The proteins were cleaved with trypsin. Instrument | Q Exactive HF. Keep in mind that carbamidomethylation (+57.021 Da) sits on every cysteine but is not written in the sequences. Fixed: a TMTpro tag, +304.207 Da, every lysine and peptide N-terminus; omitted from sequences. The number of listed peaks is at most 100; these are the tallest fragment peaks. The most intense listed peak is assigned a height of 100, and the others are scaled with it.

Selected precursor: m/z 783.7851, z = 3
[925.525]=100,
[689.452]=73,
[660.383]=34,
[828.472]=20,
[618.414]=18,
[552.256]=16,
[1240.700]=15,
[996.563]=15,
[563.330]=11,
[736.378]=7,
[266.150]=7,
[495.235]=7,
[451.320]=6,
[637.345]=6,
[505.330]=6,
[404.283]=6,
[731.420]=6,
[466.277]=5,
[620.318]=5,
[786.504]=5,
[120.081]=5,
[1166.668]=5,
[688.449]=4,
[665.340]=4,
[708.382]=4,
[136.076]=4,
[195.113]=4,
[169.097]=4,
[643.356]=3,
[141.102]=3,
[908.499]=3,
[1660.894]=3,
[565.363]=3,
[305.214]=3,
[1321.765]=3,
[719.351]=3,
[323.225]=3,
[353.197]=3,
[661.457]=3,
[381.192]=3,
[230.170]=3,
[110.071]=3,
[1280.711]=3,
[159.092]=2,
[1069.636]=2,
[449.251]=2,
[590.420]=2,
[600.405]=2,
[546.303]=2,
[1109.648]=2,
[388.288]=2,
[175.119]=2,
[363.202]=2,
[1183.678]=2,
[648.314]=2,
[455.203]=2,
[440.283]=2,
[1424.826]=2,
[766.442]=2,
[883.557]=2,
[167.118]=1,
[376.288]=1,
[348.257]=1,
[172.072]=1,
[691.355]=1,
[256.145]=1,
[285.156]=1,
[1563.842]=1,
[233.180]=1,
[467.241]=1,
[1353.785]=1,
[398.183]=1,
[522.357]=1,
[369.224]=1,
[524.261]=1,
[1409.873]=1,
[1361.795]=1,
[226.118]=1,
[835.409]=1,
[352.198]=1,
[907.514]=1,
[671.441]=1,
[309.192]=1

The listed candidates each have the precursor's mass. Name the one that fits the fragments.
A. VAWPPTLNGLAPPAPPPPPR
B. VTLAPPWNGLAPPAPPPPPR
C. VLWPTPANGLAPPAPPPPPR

B; VTLAPPWNGLAPPAPPPPPR. Matched fragment ions of the b and y series: 18 for A, 25 for B and 18 for C.

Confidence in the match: secure, 99%
Labelled peaks: y1 at 175.119, y3 at 369.224, y4 at 466.277, y5 at 563.330, y6 at 660.383, y7 at 731.420, y8 at 828.472, y9 at 925.525, y10 at 996.563, y11 at 1109.648, y12 at 1166.668, y13 at 1280.711, y15 at 1563.842, y16 at 1660.894, b1 at 404.283, b2 at 505.330, b3 at 618.414, b4 at 689.452, b5 at 786.504, b6 at 883.557, b7 at 1069.636, b8 at 1183.678, b9 at 1240.700, b10 at 1353.785, b11 at 1424.826, y3-NH3 at 352.198, y4-NH3 at 449.251, y5-NH3 at 546.303, y6-NH3 at 643.356, y9-NH3 at 908.499, b3-H2O at 600.405, b4-H2O at 671.441, a1 at 376.288, a3 at 590.420, a4 at 661.457, AP-CO internal at 141.102, PP-CO internal at 167.118, AP internal at 169.097, NG internal at 172.072, PP internal at 195.113, APP internal at 266.150, NGL internal at 285.156, PPAP internal at 363.202, PPW internal at 381.192, PWN internal at 398.183, PWNG internal at 455.203, PPWN internal at 495.235, PPWNG internal at 552.256, PPWNGL internal at 665.340, W immonium at 159.092, whole tag at 305.214